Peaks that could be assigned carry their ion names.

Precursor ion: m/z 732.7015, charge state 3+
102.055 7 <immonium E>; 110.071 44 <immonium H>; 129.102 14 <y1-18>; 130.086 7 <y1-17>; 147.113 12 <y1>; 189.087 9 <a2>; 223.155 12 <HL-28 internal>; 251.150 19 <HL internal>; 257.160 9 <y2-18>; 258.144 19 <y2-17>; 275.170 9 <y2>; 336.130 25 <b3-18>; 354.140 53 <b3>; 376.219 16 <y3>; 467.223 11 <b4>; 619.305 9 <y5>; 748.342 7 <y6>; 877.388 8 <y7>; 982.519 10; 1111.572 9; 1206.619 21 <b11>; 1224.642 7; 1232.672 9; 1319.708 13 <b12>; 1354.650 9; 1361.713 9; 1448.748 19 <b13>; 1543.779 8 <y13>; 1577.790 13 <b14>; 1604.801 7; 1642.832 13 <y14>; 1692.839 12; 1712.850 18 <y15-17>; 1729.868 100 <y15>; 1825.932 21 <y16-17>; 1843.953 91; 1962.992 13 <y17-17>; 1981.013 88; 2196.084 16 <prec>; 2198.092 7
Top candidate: SEHLSVRPQTALEENETQK
Certainty: 0.99
Alternative assignments: none close
Calculated mass: 2195.0818 Da
Precursor error: +0.4 ppm
Cleavages seen: 11 of 18

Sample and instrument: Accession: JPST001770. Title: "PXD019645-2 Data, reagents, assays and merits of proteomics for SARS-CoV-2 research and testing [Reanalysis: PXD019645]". Peptides were produced with trypsin as the protease. Acquired on Orbitrap Fusion Lumos.